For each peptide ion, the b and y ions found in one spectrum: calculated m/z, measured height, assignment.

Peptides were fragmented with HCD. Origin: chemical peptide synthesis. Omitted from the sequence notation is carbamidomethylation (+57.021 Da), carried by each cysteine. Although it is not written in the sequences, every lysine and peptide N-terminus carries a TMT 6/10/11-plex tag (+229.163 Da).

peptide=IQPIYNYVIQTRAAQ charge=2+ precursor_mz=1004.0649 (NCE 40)
147.076 / 60 <y1>, 218.114 / 30 <y2>, 289.151 / 10 <y3>, 343.254 / 999 <b1>
445.252 / 70 <y4>, 471.313 / 809 <b2>, 546.299 / 80 <y5>, 568.366 / 70 <b3>
674.358 / 60 <y6>, 681.450 / 170 <b4>, 787.442 / 80 <y7>, 844.513 / 70 <b5>
886.510 / 60 <y8>, 958.556 / 160 <b6>, 1049.574 / 60 <y9>, 1121.619 / 100 <b7>
1163.617 / 70 <y10>, 1220.688 / 50 <b8>, 1326.680 / 90 <y11>, 1333.772 / 20 <b9>
1439.764 / 40 <y12>, 1536.817 / 200 <y13>, 1664.875 / 40 <y14>

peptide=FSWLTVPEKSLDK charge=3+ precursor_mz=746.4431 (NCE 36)
376.276 / 669 <y1>, 377.239 / 300 <b1>, 464.271 / 270 <b2>, 491.303 / 110 <y2>
524.842 / 250 <y5^2>, 589.363 / 20 <y6^2>, 604.387 / 80 <y3>, 637.890 / 999 <y7^2>
650.350 / 300 <b3>, 687.424 / 160 <y8^2>, 691.419 / 190 <y4>, 737.948 / 220 <y9^2>
763.434 / 300 <b4>, 773.955 / 100 <b9^2>, 794.490 / 170 <y10^2>, 817.471 / 60 <b10^2>
864.482 / 420 <b5>, 874.013 / 40 <b11^2>, 887.529 / 100 <y11^2>, 931.045 / 200 <y12^2>
931.527 / 420 <b12^2>, 963.550 / 330 <b6>, 1048.677 / 40 <y5>, 1177.719 / 30 <y6>
1189.646 / 40 <b8>, 1274.772 / 430 <y7>, 1373.840 / 40 <y8>, 1474.888 / 50 <y9>
1587.972 / 20 <y10>

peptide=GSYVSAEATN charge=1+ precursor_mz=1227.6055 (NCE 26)
287.192 / 40 <b1>, 374.224 / 90 <b2>, 537.287 / 290 <b3>, 636.355 / 799 <b4>
691.326 / 20 <y7>, 723.387 / 420 <b5>, 794.425 / 470 <b6>, 854.389 / 10 <y8>
923.467 / 999 <b7>, 994.504 / 809 <b8>, 1095.552 / 749 <b9>

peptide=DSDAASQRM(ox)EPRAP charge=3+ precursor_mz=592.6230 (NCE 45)
116.071 / 360 <y1>, 187.108 / 120 <y2>, 343.209 / 180 <y3>, 345.197 / 180 <b1>
432.229 / 60 <b2>, 440.262 / 999 <y4>, 530.765 / 180 <b8^2>, 547.256 / 849 <b3>
569.304 / 90 <y5>, 615.306 / 30 <y11^2>, 618.293 / 470 <b4>, 689.330 / 310 <b5>
776.362 / 150 <b6>, 904.421 / 100 <b7>

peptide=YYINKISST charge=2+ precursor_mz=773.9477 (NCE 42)
120.066 / 10 <y1>, 393.234 / 999 <b1>, 556.297 / 889 <b2>, 570.845 / 310 <b5^2>
627.387 / 90 <b6^2>, 669.381 / 380 <b3>, 670.903 / 40 <b7^2>, 714.419 / 20 <b8^2>
764.472 / 90 <y5>, 783.424 / 320 <b4>, 878.514 / 130 <y6>, 991.599 / 70 <y7>
1154.662 / 80 <y8>